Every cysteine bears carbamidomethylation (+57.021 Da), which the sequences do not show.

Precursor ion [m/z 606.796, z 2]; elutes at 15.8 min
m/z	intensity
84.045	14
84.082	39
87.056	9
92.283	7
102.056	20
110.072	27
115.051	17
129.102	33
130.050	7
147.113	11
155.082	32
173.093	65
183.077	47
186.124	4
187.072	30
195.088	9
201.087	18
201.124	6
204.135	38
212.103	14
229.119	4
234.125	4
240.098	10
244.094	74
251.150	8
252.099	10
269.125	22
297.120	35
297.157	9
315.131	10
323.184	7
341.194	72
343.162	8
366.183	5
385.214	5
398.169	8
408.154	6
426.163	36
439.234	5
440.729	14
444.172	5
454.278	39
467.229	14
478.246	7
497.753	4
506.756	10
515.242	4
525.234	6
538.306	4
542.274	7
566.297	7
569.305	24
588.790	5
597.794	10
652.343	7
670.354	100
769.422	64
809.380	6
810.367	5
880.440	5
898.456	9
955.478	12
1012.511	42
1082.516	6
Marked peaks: y1 +K at 147.113, y2 +G at 204.135, y3 +H at 341.194, y4 +I at 454.278, y5 +D at 569.305, y6 +T at 670.354, y7 +V at 769.422, y7++ at 385.214, y8 +E at 898.456, y9 +G at 955.478, y9++ at 478.246, y10 +G at 1012.511, y10++ at 506.756, y11++ +A at 542.274, b2 +EA at 201.087, b4 +GG at 315.131, b5 +E at 444.172, y1-H2O at 129.102, y2-H2O at 186.124, y3-H2O at 323.184, y6-H2O at 652.343, y8-H2O++ at 440.729, y10-H2O++ at 497.753, b2-H2O at 183.077, b3-H2O at 240.098, b4-H2O at 297.120, b5-H2O at 426.163, b6-H2O at 525.234, a1 at 102.056, a2 at 173.093, precursor-H2O++ at 597.794, internal-GG-CO at 87.056, internal-GG at 115.051, internal-GE at 187.072, internal-HG at 195.088, internal-VT at 201.124, internal-EV at 229.119, internal-GGE at 244.094, internal-IH at 251.150, internal-GGEV at 343.162, internal-TDIH at 467.229, imm E-H2O at 84.045, imm K-NH3 at 84.082, imm H at 110.072
Putative peptide: EAGGEVTDIHGK 0.99
Mods: none | Chemical formula: C50H81N15O20 | Calculated monoisotopic mass: 1211.5782 Da | Explained intensity: 86% | Protein match: 3'(2'),5'-bisphosphate nucleotidase (FUG_LOCUS187954, A0A2H3FHT7) | Observed mass: 1211.577 Da | Residues the ladder does not order: none

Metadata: The biological material was derived from Fusarium graminearum. Recorded for this sample: extract: stress granule-enriched fraction. Digestion of the proteins employed trypsin. MS used: Q Exactive.